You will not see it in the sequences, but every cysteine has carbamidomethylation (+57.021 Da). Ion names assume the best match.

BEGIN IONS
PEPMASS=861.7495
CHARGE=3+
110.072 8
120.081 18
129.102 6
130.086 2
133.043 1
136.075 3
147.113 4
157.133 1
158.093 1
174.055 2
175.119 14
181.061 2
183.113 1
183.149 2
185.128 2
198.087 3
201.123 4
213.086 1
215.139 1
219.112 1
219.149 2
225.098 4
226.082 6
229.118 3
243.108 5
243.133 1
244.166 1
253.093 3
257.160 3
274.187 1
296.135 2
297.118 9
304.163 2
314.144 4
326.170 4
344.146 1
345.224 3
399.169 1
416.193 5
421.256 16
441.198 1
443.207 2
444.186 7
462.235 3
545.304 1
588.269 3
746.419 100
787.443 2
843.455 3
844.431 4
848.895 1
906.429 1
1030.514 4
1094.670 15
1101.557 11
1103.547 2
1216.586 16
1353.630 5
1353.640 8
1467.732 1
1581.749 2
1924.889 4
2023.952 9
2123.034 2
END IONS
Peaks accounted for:
| m/z | ion |
|---|---|
| 120.081 | imm. F |
| 1216.586 | y11 |
| 175.119 | y1 |
| 1101.557 | y10 |
| 2023.952 | y18 |
| 297.118 | b3-NH3 |
| 110.072 | imm. H |
| 1353.640 | y12 |
| 444.186 | b4-NH3 |
| 226.082 | b2-NH3 |
| 243.108 | b2 |
| 1924.889 | y17 |
| 225.098 | b2-H2O |
| 1030.514 | y9 |
| 314.144 | b3 |
| 201.123 | int DL-CO |
| 253.093 | int HD |
| 257.160 | y2-NH3 |
| 345.224 | y3 |
| 229.118 | int DL |
| 185.128 | int LA |
| 296.135 | b3-H2O |
| 443.207 | b4-H2O |
| 2123.034 | y19 |
| 1581.749 | y14 |
| 219.112 | int AF |
| 215.139 | int EL-CO |
| 274.187 | y2 |
| 344.146 | int DLD |
| 545.304 | y5 |
| 158.093 | y1-NH3 |
| 848.895 | y15++ |
| 243.133 | int EL |
| 157.133 | int LA-CO |
Ranking:
  QNAFVVDLDDLHDANEELAEAVR 99%
Modified residues: none; Molecular formula: C110H171N31O41; Calculated mass: 2582.2249 Da; Bond coverage: 15 of 22; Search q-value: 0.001; Species: Spodoptera frugiperda

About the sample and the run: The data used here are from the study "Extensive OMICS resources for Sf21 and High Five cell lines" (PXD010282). Species listed for the study: Spodoptera frugiperda and Trichoplusia ni. Recorded for this sample: strain: Sf21; material: cells; extract: tryptic peptides, high pH reversed-phase prefractionated; method: MaxQuant Andromeda peak list, HCD FTMS. The protein sample was treated with trypsin for digestion. The software merged each recognised isotope cluster into one peak at charge 1.